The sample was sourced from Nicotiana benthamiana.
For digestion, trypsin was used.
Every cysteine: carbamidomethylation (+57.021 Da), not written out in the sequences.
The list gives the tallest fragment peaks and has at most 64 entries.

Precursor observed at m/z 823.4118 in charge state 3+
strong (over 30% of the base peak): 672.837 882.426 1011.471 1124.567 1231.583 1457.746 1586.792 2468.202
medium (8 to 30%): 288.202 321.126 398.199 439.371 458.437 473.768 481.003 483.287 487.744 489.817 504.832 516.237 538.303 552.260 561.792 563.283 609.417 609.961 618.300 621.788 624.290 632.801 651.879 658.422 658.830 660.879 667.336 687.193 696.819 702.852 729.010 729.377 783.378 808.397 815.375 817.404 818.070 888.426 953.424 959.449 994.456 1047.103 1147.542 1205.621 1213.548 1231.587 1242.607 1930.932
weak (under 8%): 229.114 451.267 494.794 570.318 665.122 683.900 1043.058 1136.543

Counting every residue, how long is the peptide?
A total of 21 residues.

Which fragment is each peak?
1231.583 (b11) | 1586.792 (b14) | 2468.202 (parent) | 1011.471 (y8) | 1124.567 (y9) | 672.837 (b12^2) | 882.426 (y7) | 1457.746 (b13) | 538.303 (y4) | 888.426 (b8) | 1213.548 (b11-H2O) | 729.377 (b13^2) | 1930.932 (b17) | 667.336 (y5) | 817.404 (parent-H2O^3) | 288.202 (y2) | 398.199 (y6^2) | 994.456 (y8-NH3) | 552.260 (b10^2) | 1147.542 (b20^2) | 451.267 (y3)

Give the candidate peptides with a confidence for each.
SLDEDKTVSQQILESQESYIR, probability 99%

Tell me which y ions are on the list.
y2, y3, y4, y5, y6, y7, y8 and y9.

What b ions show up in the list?
b8, b10, b11, b12, b13, b14, b17 and b20.

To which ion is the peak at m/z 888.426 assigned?
The peak at m/z 888.426 belongs to b8, i.e. the first 8 residues (SLDEDKTV), charge 1+.